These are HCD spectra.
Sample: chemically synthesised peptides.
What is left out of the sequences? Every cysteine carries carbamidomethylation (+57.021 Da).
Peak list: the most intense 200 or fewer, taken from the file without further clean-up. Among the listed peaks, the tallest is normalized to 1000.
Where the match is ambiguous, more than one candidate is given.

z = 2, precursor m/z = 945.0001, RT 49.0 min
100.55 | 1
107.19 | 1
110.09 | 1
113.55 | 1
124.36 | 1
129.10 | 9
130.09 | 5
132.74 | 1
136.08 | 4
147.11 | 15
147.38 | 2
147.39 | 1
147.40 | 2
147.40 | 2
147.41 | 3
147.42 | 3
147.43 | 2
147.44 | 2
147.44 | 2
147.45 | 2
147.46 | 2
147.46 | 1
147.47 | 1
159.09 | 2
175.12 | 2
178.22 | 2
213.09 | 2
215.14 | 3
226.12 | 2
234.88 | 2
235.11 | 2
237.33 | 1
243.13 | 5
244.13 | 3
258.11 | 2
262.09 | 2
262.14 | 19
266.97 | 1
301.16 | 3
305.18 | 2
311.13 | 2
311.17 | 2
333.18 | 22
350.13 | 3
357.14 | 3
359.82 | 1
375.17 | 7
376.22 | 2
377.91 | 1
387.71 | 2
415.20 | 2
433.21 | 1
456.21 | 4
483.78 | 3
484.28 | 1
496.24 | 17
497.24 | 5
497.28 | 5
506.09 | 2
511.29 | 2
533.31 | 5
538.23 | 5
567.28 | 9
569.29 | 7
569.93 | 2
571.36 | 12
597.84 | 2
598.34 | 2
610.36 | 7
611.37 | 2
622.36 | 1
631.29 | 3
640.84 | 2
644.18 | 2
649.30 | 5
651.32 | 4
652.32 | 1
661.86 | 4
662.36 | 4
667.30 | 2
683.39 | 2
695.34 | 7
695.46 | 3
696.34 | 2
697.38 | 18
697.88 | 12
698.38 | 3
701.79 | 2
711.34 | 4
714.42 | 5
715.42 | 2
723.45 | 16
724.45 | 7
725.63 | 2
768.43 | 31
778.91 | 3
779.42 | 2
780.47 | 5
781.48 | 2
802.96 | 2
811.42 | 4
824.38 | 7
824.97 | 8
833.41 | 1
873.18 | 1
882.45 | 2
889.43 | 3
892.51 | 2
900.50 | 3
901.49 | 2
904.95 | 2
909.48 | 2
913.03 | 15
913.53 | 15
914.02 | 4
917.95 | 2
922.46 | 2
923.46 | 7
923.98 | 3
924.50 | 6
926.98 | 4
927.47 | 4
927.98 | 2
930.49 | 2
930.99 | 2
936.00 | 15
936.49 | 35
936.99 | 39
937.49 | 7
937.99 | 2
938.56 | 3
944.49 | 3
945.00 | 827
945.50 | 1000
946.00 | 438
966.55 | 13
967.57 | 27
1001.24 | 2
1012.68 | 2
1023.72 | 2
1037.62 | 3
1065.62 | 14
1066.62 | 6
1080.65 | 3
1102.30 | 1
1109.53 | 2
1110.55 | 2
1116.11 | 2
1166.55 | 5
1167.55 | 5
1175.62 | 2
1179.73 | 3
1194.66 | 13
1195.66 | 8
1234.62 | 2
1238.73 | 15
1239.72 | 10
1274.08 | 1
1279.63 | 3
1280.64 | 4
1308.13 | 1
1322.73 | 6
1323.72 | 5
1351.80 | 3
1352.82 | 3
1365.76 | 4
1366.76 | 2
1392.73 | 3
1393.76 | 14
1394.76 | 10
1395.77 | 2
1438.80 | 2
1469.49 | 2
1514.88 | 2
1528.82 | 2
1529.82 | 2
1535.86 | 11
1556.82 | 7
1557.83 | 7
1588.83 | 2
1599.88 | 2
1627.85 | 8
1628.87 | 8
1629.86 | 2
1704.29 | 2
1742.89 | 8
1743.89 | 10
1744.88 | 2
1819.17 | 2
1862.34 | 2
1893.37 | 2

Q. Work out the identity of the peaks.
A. 147.11: y1+ | 262.14: y2+ | 333.18: y3+ | 496.24: y4+ | 567.28: y5+ | 695.34: y6+ | 824.38: y7+ | 923.46: y8+ | 1109.53: y9+ | 1166.55: y10+ | 1279.63: y11+ | 1392.73: y12+ | 1588.83: y14+ | 301.16: b3+ | 497.28: b5+ | 610.36: b6+ | 723.45: b7+ | 780.47: b8+ | 966.55: b9+ | 483.78: b9++ | 1065.62: b10+ | 533.31: b10++ | 1194.66: b11+ | 597.84: b11++ | 1322.73: b12+ | 661.86: b12++ | 1393.76: b13+ | 697.38: b13++ | 1556.82: b14+ | 778.91: b14++ | 1627.85: b15+ | 1742.89: b16+ | 129.10: y1-H2O+ | 130.09: y1-NH3+ | 244.13: y2-H2O+ | 695.46: a7+ | 938.56: a9+ | 1365.76: a13+ | 936.00: p-H2O++ | 936.49: p-NH3++ | 945.00: p++ | 235.11: internal AY | 258.11: internal EQ | 350.13: internal YAD | 415.20: internal WVE | 136.08: imm(Y) | 159.09: imm(W) | 484.28: b9++ M+1 | 497.24: y4+ M+1 | 598.34: b11++ M+1 | 611.37: b6+ M+1 | 662.36: b12++ M+1 | 696.34: y6+ M+1 | 697.88: b13++ M+1 | 698.38: b13++ M+2 | 724.45: b7+ M+1 | 779.42: b14++ M+1 | 781.48: b8+ M+1 | 936.99: p-NH3++ M+1 | 937.49: p-NH3++ M+2 | 937.99: p-NH3++ M+3 | 945.50: p++ M+1 | 946.00: p++ M+2 | 1066.62: b10+ M+1 | 1167.55: y10+ M+1 | 1195.66: b11+ M+1 | 1280.64: y11+ M+1 | 1366.76: a13+ M+1 | 1394.76: b13+ M+1 | 1395.77: b13+ M+2 | 1557.83: b14+ M+1 | 1628.87: b15+ M+1 | 1629.86: b15+ M+2 | 1743.89: b16+ M+1 | 1744.88: b16+ M+2

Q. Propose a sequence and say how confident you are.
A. RGSPVLLGWVEQAYADK (0.99)

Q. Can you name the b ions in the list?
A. b3, b5, b6, b7, b8, b9, b10, b11, b12, b13, b14, b15 and b16.

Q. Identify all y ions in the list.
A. y1, y2, y3, y4, y5, y6, y7, y8, y9, y10, y11, y12 and y14.

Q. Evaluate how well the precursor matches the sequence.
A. The deviation from the calculated m/z of 944.9994 is +0.7 ppm.

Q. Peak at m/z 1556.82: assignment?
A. mz=1556.82; ion=b14+; description=the first 14 residues (RGSPVLLGWVEQAY), charge 1+